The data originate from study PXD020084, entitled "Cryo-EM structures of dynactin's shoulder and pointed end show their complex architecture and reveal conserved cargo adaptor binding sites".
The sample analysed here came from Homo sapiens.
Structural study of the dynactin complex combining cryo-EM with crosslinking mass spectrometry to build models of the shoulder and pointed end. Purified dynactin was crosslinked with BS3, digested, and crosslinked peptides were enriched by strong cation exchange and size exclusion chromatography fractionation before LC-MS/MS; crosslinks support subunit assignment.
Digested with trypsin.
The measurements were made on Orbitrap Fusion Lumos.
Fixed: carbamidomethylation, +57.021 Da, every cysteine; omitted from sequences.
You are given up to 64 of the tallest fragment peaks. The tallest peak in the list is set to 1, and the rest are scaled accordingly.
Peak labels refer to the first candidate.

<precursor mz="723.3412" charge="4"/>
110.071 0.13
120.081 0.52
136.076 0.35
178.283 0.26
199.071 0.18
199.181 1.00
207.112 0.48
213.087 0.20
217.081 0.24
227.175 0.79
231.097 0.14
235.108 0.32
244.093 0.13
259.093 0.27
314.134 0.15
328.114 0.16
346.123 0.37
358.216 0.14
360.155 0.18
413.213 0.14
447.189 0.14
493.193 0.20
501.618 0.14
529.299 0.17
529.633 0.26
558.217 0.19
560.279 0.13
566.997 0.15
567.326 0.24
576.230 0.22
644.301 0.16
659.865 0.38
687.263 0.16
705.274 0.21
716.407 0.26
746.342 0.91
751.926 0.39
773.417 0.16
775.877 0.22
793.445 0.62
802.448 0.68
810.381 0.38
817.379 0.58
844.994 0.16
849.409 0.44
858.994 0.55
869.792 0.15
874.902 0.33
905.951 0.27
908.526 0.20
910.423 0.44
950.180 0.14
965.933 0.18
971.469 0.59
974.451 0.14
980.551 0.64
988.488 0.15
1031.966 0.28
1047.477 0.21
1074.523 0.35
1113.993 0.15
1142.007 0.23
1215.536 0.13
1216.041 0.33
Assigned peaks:
* 413.213 = y3 +HEK
* 207.112 = y3^2+
* 1047.477 = y8
* 810.381 = y13^2+
* 874.902 = y14^2+ +E
* 910.423 = y15^2+ +A
* 974.451 = y16^2+ +Q
* 1031.966 = y17^2+ +D
* 1142.007 = y19^2+ +GY
* 1215.536 = y20^2+ +F
* 227.175 = b2 +LL
* 644.301 = y10-17^2+
* 965.933 = y16-17^2+
* 199.181 = a2
* 328.114 = int(ESE-18)
* 346.123 = int(ESE)
* 110.071 = immonium H
* 120.081 = immonium F
* 136.076 = immonium Y
* 1216.041 = y20^2+ isotope
Sequence: LLSFFGYDQAESEVEKYDENLHEK [high]
Intensity explained: 35%
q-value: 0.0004
Source protein: Intermembrane lipid transfer protein VPS13D (VPS13D, Q5THJ4)
Residues: 3949-3972
Observed mass: 2889.336 Da